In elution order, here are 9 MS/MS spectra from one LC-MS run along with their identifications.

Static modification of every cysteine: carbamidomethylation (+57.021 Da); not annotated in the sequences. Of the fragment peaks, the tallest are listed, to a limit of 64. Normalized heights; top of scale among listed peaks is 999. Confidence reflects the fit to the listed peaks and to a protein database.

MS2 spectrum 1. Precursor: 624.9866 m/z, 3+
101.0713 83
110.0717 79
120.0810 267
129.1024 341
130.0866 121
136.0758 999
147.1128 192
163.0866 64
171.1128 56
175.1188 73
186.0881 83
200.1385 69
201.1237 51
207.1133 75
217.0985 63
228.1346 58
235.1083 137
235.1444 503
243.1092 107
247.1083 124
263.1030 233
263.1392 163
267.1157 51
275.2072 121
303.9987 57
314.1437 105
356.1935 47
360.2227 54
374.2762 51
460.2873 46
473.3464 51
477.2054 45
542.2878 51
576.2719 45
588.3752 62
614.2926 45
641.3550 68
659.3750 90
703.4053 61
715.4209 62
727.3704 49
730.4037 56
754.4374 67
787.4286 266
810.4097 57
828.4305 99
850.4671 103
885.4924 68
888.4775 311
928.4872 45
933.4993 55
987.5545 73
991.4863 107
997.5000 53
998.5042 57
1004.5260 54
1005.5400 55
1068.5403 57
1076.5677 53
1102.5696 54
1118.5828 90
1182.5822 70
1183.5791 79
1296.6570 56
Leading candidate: VYANQLNAM[Oxidation]FDDVVKK with an M+2 precursor, 99%
Formula: C83H131N21O26S | Explained intensity: 64% | Backbone bonds with an ion: 12 of 15 | Stretches of unproven order: V1-Y2, A3-Q5
Fragment assignments: 101.07: imm. Q, 120.08: imm. F, 129.10: y1-H2O, 130.09: y1-NH3, 136.08: imm. Y, 147.11: y1, 186.09: int(AN), 200.14: int(LN-CO), 207.11: int(YA-CO), 228.13: int(LN), 235.11: int(YA), 235.14: a2, 243.11: int(NQ), 263.10: int(FD), 263.14: b2, 275.21: y2, 314.14: int(ANQ), 356.19: int(NQL), 374.28: y3, 473.35: y4, 576.27: b5, 588.38: y5, 703.41: y6, 850.47: y7, 933.50: y8-CH4SO, 997.50: y8, 998.50: y8 13C, 1068.54: y9, 1118.58: y10-CH4SO, 1182.58: y10, 1183.58: y10 13C

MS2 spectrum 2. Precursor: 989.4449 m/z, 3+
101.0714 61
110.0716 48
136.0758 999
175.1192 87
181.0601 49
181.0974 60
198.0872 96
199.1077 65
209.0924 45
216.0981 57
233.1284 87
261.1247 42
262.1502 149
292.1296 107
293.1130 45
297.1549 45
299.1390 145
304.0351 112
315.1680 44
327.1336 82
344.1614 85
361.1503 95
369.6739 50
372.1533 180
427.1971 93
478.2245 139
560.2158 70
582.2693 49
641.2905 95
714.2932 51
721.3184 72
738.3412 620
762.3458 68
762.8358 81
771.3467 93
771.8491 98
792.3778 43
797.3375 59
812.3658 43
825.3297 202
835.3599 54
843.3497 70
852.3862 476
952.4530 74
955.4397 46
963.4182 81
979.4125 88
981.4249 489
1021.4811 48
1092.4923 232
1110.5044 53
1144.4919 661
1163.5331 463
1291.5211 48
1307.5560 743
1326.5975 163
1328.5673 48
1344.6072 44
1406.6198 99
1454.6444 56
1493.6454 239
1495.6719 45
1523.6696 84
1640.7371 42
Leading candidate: EPYMGQHPGIAYQSVYYENPYSESR with an M+1 precursor, 99%
Formula: C133H185N33O43S | Explained intensity: 87% | Backbone bonds with an ion: 14 of 24 | Stretches of unproven order: E1-H7, P8-I10, A11-Y12, S22-E23
Fragment assignments: 101.07: imm. Q, 110.07: imm. H, 136.08: imm. Y, 175.12: y1, 198.09: int(QS-H2O), 199.11: a2, 209.09: b2-H2O, 216.10: int(QS), 233.13: int(PY-CO), 261.12: int(PY), 262.15: y2, 292.13: int(YQ), 293.11: int(YE), 297.15: int(QSV-H2O), 299.14: int(YY-CO), 315.17: int(QSV), 327.13: int(YY), 369.67: y6++, 372.15: b3-H2O, 478.22: y4, 560.22: b5-H2O, 582.27: b11-H2O++, 641.29: y5, 721.32: y6-NH3, 738.34: y6, 771.35: b14-H2O++, 771.85: b14-H2O++ 13C, 825.33: b7-H2O, 835.36: y7-NH3, 843.35: b7, 852.39: y7, 963.42: y8-H2O, 979.41: b9-H2O, 981.42: y8, 1092.49: b10-H2O, 1110.50: b10, 1144.49: y9, 1163.53: b11-H2O, 1307.56: y10, 1326.60: b12-H2O, 1344.61: b12, 1406.62: y11, 1454.64: b13-H2O, 1493.65: y12, 1640.74: b15-H2O

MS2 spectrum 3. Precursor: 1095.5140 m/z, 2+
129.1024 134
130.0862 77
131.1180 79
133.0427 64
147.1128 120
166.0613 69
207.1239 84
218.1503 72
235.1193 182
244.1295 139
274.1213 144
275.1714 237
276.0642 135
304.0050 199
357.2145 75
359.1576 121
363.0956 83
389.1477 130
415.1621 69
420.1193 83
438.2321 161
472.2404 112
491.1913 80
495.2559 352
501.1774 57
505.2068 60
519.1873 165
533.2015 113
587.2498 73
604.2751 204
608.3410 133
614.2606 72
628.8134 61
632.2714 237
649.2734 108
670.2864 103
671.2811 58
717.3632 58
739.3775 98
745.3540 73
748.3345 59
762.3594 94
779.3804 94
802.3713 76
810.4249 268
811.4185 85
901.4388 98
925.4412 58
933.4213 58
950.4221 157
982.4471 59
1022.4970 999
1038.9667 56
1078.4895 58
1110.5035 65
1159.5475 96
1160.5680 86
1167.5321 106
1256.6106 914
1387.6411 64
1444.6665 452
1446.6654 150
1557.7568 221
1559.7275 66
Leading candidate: LCDSGVIGMPHPDAMIGYGAK with an M+1 precursor, 99%
Formula: C94H149N25O29S3 | Explained intensity: 78% | Backbone bonds with an ion: 18 of 20 | Stretches of unproven order: L1-C2, S4-G5
Fragment assignments: 129.10: y1-H2O, 130.09: y1-NH3, 133.04: imm. C(cam), 147.11: y1, 207.12: int(PH-CO), 218.15: y2, 235.12: int(PH), 244.13: int(SGV), 274.12: b2, 275.17: y3, 276.06: int(CD), 357.21: int(SGVI), 359.16: int(DSGV), 363.10: int(CDS), 389.15: b3, 415.16: int(PDAM), 420.12: int(CDSG), 438.23: y4, 495.26: y5, 505.21: a5, 533.20: b5, 604.28: a6, 608.34: y6, 614.26: b6-H2O, 628.81: y12++, 632.27: b6, 649.27: int(PHPDAM), 717.36: a7, 739.38: y7, 745.35: b7, 779.38: y15++, 802.37: b8, 810.42: y8, 925.44: y9, 933.42: b9, 1022.50: y10, 1159.55: y11, 1167.53: b11, 1256.61: y12, 1387.64: y13, 1444.67: y14, 1557.76: y15

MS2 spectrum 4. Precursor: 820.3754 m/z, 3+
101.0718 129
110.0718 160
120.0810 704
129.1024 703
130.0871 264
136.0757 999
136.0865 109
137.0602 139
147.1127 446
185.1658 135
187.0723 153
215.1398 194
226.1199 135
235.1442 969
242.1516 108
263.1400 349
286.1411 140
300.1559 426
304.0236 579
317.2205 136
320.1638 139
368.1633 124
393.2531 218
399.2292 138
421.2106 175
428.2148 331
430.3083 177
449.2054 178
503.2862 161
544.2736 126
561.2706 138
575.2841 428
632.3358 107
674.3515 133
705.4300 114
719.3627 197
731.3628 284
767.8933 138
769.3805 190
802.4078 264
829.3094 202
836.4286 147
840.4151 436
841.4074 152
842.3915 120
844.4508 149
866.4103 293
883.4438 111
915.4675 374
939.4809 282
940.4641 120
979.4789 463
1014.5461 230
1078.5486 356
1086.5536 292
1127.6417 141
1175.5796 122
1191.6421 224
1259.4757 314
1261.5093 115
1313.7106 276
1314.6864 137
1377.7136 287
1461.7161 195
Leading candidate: ECELHCPDFAIFVASKDEYK with an M+1 precursor, 90%
Formula: C109H160N26O35S2 | Explained intensity: 32% | Backbone bonds with an ion: 7 of 19 | Stretches of unproven order: E1-C6, P7-A10, S15-Y19
Fragment assignments: 110.07: imm. H, 120.08: imm. F, 129.10: y1-H2O, 130.09: y1-NH3, 136.08: imm. Y, 147.11: y1, 421.21: y3-H2O, 769.38: y6, 829.31: b6, 840.42: y7, 939.48: y8, 1086.55: y9, 1259.48: b10

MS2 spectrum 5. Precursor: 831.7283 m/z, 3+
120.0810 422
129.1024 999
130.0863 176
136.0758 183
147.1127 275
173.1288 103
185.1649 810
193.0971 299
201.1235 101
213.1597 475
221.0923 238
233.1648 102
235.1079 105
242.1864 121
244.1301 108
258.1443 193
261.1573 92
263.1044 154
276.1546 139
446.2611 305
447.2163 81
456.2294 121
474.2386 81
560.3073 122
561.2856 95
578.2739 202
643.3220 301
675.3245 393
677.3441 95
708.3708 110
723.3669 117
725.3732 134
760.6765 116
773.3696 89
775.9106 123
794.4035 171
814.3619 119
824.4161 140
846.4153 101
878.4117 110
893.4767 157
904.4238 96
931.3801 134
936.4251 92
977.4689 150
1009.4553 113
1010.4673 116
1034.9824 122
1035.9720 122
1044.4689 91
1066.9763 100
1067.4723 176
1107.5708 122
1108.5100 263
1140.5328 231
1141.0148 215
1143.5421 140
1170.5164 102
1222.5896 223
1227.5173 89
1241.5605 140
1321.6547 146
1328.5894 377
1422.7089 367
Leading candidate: VLFDFDKYDIRQDM[Oxidation]EDGLEK with an M+1 precursor, 99%
Formula: C110H166N26O38S | Explained intensity: 50% | Backbone bonds with an ion: 10 of 19 | Stretches of unproven order: V1-L2, F5-D6, Y8-D9, I10-E15, G17-L18
Fragment assignments: 120.08: imm. F, 129.10: y1-H2O, 130.09: y1-NH3, 136.08: imm. Y, 147.11: y1, 185.16: a2, 213.16: b2, 258.14: y2-H2O, 276.15: y2, 446.26: y4, 561.29: y5, 643.32: y11-CH4SO++, 675.32: y11++, 760.68: y18+++, 773.37: y7-CH4SO, 814.36: y13++, 846.42: y14-CH4SO++, 878.41: y14++, 977.47: y16-CH4SO++, 1009.46: y16++, 1034.98: y17-CH4SO++, 1066.98: y17++, 1067.47: y17++ 13C, 1143.54: b9

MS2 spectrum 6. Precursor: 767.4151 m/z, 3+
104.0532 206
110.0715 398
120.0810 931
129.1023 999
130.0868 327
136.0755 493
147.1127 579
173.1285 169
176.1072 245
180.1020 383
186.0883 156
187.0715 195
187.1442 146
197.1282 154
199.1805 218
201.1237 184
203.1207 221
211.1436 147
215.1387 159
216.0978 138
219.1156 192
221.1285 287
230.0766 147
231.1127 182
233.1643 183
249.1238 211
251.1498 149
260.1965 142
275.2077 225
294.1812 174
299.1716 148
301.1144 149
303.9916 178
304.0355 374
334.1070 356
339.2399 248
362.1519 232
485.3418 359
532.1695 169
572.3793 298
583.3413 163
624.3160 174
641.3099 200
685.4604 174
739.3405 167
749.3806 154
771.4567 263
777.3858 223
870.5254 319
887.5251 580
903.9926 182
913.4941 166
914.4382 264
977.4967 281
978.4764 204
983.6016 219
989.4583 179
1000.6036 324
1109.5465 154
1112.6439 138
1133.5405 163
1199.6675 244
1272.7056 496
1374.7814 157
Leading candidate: FTMIHFHIGSQISDISPLKK with an M+1 precursor, 99%
Formula: C106H167N27O28S | Explained intensity: 54% | Backbone bonds with an ion: 12 of 19 | Stretches of unproven order: F1-T2, M3-I4, H5-F6, G9-Q11, S13-D14, P17-L18
Fragment assignments: 104.05: imm. M, 110.07: imm. H, 120.08: imm. F, 129.10: y1-H2O, 130.09: y1-NH3, 147.11: y1, 173.13: int(IS-CO), 201.12: int(IS), 211.14: int(PL), 216.10: int(SQ), 221.13: a2, 231.11: b2-H2O, 249.12: b2, 251.15: int(IH), 275.21: y2, 339.24: int(PLK), 362.15: b3-H2O, 485.34: y4, 572.38: y5, 641.31: b11-H2O++, 685.46: y6, 749.38: a6, 777.39: b6, 887.53: y8, 903.99: y16++, 914.44: b7, 1000.60: y9, 1272.71: y12

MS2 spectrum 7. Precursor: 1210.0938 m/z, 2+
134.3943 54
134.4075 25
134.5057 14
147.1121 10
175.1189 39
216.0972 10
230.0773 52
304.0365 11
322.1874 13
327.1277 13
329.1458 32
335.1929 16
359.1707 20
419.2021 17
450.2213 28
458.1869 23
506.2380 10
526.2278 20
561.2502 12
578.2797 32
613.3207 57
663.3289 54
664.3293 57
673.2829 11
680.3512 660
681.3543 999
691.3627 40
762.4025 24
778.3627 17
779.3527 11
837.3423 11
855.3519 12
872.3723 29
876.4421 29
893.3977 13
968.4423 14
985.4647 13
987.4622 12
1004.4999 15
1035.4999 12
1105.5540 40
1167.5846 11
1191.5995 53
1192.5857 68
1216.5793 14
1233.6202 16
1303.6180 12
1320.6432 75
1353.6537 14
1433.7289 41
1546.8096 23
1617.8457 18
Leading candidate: DNVEQSQALLSQTQNALQDSTK with an M+1 precursor, 99%
Formula: C98H164N30O41 | Explained intensity: 22% | Backbone bonds with an ion: 18 of 21 | Stretches of unproven order: D1-N2, Q5-S6, S20-T21
Fragment assignments: 147.11: y1, 230.08: b2, 329.15: b3, 335.19: y3, 450.22: y4, 458.19: b4, 561.25: y5-NH3, 578.28: y5, 673.28: b6, 691.36: y6, 762.40: y7, 855.35: b8-NH3, 872.37: b8, 876.44: y8, 968.44: b9-NH3, 985.46: b9, 987.46: y9-NH3, 1004.50: y9, 1105.55: y10, 1216.58: y11-NH3, 1233.62: y11, 1303.62: y12-NH3, 1320.64: y12, 1433.73: y13, 1546.81: y14, 1617.85: y15

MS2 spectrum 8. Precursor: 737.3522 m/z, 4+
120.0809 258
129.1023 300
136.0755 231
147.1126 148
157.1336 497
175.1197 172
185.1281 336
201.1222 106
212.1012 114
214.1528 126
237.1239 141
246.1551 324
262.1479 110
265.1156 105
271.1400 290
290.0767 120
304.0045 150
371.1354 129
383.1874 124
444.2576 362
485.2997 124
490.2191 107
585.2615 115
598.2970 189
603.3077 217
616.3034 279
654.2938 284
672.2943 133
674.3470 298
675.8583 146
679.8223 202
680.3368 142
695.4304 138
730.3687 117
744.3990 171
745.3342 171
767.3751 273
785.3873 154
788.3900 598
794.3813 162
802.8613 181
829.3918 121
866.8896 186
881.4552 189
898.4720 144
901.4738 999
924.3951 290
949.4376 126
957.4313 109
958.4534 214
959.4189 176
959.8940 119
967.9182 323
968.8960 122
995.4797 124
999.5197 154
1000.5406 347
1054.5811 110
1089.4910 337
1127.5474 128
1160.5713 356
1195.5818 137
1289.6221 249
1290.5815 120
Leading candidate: NPEMISLLLSN[Deamidated]GADMYAENHKGDTPAR with an M+1 precursor, 90%
Formula: C124H197N35O44S2 | Explained intensity: 38% | Backbone bonds with an ion: 18 of 26 | Stretches of unproven order: N1-P2, E3-I5, G12-A13, A17-N19, G22-D23, T24-P25
Fragment assignments: 136.08: imm. Y, 175.12: y1, 212.10: b2, 246.16: y2, 271.14: y5-H2O++, 444.26: y4, 585.26: b5, 598.30: y11++, 616.30: y6, 654.29: b6-H2O, 672.29: b6, 679.82: y12++, 744.40: y7, 745.33: y13++, 767.38: b7-H2O, 785.39: b7, 802.86: y14++, 866.89: y16++, 881.46: y8, 898.47: b8, 924.40: y17++, 959.42: y18-NH3++, 967.92: y18++, 1195.58: y11

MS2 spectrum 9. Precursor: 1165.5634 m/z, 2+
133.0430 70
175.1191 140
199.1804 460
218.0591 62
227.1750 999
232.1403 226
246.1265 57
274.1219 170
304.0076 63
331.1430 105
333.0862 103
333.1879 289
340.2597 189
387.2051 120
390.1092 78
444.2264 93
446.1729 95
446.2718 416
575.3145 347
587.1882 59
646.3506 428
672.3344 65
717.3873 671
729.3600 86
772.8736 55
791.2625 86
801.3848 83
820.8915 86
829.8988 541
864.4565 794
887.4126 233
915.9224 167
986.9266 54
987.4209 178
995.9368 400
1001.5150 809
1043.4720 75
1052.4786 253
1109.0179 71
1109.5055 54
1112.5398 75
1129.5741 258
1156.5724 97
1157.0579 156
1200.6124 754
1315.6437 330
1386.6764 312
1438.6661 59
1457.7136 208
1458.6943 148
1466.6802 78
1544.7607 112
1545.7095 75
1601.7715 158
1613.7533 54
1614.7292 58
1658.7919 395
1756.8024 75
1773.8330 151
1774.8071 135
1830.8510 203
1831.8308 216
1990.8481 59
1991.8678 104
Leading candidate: ILICGN[Deamidated]GGSAADAQHFAAELTGR, 99%
Formula: C98H156N30O34S | Explained intensity: 91% | Backbone bonds with an ion: 22 of 22 | Stretches of unproven order: none
Fragment assignments: 133.04: imm. C(cam), 175.12: y1, 199.18: a2, 218.06: int(CG), 227.18: b2, 232.14: y2, 246.13: int(IC-CO), 274.12: int(IC), 331.14: int(ICG), 333.09: int(CGN[Deamidated]), 333.19: y3, 340.26: b3, 387.21: int(LIC), 390.11: int(CGN[Deamidated]G), 444.23: int(LICG), 446.17: int(ICGN[Deamidated]), 446.27: y4, 575.31: y5, 646.35: y6, 672.33: b6, 717.39: y7, 729.36: b7, 772.87: y15++, 801.38: y16++, 820.89: y17-H2O++, 829.90: y17++, 864.46: y8, 887.41: y18++, 915.92: y19++, 986.93: y20-H2O++, 987.42: y20-NH3++, 995.94: y20++, 1001.52: y9, 1043.47: y21-H2O++, 1052.48: y21++, 1109.02: y22++, 1112.54: y10-NH3, 1129.57: y10, 1157.06: prec-NH3++, 1200.61: y11, 1315.64: y12, 1386.68: y13, 1438.67: a15, 1457.71: y14, 1466.68: b15, 1601.77: y16, 1613.75: b16, 1658.79: y17, 1756.80: y18-NH3, 1830.85: y19, 1990.85: y20, 1991.87: y20 13C

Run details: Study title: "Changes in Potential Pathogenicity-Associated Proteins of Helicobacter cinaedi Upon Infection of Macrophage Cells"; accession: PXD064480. Sample origin: Helicobacter cinaedi CCUG 18818 = ATCC BAA-847. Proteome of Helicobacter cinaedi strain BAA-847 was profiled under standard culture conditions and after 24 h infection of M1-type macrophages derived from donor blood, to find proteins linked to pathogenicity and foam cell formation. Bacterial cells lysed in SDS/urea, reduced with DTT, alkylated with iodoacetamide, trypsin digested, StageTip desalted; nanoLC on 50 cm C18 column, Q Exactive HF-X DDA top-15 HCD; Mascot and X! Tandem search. Sample conditions: strain: ATCC BAA-847. Protease: trypsin.